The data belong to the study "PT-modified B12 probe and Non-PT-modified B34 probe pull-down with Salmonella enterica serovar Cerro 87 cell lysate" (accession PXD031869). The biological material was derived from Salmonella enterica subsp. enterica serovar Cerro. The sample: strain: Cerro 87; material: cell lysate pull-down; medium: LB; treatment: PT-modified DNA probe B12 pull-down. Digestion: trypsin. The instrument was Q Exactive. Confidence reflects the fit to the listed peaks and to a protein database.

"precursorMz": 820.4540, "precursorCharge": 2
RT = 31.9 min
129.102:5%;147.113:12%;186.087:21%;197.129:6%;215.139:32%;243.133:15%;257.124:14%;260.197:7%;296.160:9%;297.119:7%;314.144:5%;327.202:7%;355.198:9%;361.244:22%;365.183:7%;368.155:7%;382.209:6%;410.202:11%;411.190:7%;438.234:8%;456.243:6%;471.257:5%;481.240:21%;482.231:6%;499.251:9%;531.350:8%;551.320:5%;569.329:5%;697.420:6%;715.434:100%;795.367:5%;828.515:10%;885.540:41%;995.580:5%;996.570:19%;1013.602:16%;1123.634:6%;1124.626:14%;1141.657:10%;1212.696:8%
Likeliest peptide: EIANAQQGLPSGITLK - 0.99
Modified residues: none | Precursor mass error: -0.4 ppm | Bond coverage: 11 of 15 | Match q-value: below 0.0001 | Measured neutral mass: 1638.893 Da | Order taken from the database: E1-I2, A3-N4, P10-S11, G12-I13
Fragment matches: y7 at 715.434 | y9 at 885.540 | a2 at 215.139 | y3 at 361.244 | b5-H2O at 481.240 | internal AN at 186.087 | y10-NH3 at 996.570 | y10 at 1013.602 | b2 at 243.133 | y11-NH3 at 1124.626 | internal QQ at 257.124 | y1 at 147.113 | b4-H2O at 410.202 | y8 at 828.515 | y11 at 1141.657 | b5 at 499.251 | b3-H2O at 296.160 | internal GLPS at 355.198 | y12 at 1212.696 | y5 at 531.350 | b4-NH3 at 411.190 | y2 at 260.197 | internal PSGIT at 456.243 | y7-H2O at 697.420 | y1-H2O at 129.102 | internal PSGITL at 569.329 | y10-H2O at 995.580 | internal NAQ at 314.144 | a5 at 471.257 | b8-NH3 at 795.367